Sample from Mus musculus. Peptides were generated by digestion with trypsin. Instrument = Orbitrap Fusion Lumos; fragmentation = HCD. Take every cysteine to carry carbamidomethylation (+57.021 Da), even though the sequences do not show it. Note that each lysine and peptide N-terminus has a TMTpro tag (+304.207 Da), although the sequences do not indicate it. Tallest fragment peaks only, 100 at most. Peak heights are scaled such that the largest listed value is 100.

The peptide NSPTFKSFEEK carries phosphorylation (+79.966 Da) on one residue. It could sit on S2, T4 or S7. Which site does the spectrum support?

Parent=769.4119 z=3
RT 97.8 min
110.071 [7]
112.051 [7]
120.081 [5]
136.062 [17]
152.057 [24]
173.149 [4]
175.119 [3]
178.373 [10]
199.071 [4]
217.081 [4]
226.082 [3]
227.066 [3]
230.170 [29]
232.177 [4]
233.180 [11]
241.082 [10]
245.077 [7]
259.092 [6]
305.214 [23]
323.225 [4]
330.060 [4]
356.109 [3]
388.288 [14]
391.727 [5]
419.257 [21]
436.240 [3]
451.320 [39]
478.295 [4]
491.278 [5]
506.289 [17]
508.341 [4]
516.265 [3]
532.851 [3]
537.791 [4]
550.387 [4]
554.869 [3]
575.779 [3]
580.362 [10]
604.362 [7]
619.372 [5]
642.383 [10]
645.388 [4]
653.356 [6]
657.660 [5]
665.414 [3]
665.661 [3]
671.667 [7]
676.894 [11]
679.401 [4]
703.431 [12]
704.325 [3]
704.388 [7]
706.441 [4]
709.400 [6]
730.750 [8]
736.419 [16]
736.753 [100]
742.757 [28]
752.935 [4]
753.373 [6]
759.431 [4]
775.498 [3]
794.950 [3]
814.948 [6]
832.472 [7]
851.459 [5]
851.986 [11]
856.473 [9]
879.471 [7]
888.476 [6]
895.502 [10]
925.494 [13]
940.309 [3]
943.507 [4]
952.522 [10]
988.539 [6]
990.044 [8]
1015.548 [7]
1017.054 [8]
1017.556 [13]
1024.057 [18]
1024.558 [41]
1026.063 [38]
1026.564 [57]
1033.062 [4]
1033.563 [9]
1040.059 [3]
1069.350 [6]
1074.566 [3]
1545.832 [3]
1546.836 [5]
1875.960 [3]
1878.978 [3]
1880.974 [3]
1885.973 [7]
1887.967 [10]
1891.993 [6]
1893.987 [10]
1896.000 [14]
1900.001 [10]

The modification is located at S7, i.e. NSPTFKS(ph)FEEK. The observation of b6^2+ at 642.383, b4 at 704.388 and b5 at 851.459 is consistent with S7 and inconsistent with T4. Ion(s) b2 at 506.289, b6^2+ at 642.383 and b4 at 704.388: match for S7, no match for S2.

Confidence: 0.99
Interpreted peaks:
120.081,imm F
305.214,whole tag
419.257,b1
451.320,y1
478.295,a2
506.289,b2
580.362,y2
642.383,b6^2+
676.894,b7-H3PO4^2+
679.401,y6-H3PO4^2+
704.388,b4
709.400,y3
736.753,parent-H3PO4^3+
752.935,y7-H3PO4^2+
814.948,b9-H3PO4^2+
851.459,b5
851.986,y9-H3PO4^2+
856.473,y4
879.471,b10-H3PO4^2+
895.502,y10-H3PO4^2+
925.494,y5-H3PO4
1887.967,y10